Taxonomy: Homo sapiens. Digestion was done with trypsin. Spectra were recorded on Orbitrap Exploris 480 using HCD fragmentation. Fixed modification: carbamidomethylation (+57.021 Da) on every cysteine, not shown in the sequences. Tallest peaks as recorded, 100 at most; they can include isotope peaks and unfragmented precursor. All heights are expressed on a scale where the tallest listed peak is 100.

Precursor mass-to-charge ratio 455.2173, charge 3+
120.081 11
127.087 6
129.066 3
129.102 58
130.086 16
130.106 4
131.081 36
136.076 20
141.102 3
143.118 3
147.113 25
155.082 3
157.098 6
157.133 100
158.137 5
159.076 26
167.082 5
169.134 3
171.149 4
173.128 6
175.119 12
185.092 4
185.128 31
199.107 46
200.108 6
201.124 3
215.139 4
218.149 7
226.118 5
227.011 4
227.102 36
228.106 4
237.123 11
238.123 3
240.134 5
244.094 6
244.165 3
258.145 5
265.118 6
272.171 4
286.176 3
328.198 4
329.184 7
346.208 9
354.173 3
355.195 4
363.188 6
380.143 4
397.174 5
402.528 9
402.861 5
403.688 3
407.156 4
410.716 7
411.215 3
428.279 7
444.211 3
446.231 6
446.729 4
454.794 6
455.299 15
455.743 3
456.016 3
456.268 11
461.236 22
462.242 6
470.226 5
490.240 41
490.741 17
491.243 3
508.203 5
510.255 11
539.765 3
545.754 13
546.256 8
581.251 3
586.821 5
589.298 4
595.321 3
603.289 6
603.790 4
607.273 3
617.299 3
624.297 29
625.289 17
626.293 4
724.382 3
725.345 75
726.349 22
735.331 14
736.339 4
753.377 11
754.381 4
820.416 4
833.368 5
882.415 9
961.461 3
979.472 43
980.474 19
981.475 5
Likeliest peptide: ASPEPEKDFSEK, probability 0.99
Modifications: none | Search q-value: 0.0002 | Protein: MYND-type zinc finger-containing chromatin reader ZMYND8 (ZMYND8, Q9ULU4) | Location: 667-678 | Organism: Homo sapiens | Measured neutral mass: 1362.630 Da | Order not shown by the fragments: A1-S2, P3-E4, K7-D8, S10-E11
Peak labels: immonium F (120.08), y1-H2O (129.10), y1-NH3 (130.09), y1-H2O 13C (130.11), a2 (131.08), y1 (147.11), b2 (159.08), y2-H2O (258.15), internal PEK (355.20), y3 (363.19), y10(3+) (402.53), y10(3+) 13C (402.86), internal PEKD (470.23), y8(2+) (490.24), y8(2+) 13C (490.74), y8(2+) 13C2 (491.24), y4 (510.26), y9-H2O(2+) (545.75), y9-H2O(2+) 13C (546.26), y10(2+) (603.29), y10(2+) 13C (603.79), y5-H2O (607.27), y6 (753.38), y6 13C (754.38), y7 (882.42), y8-H2O (961.46), y8 (979.47), y8 13C (980.47), y8 13C2 (981.48)
Another precursor seems to contribute: ALTYDQAK, 2+, precursor 455.24. Ions: b2 (185.13), y2 (218.15), b3 (286.18), y3 (346.21), y4 (461.24), y5 (624.30), y6 (725.35)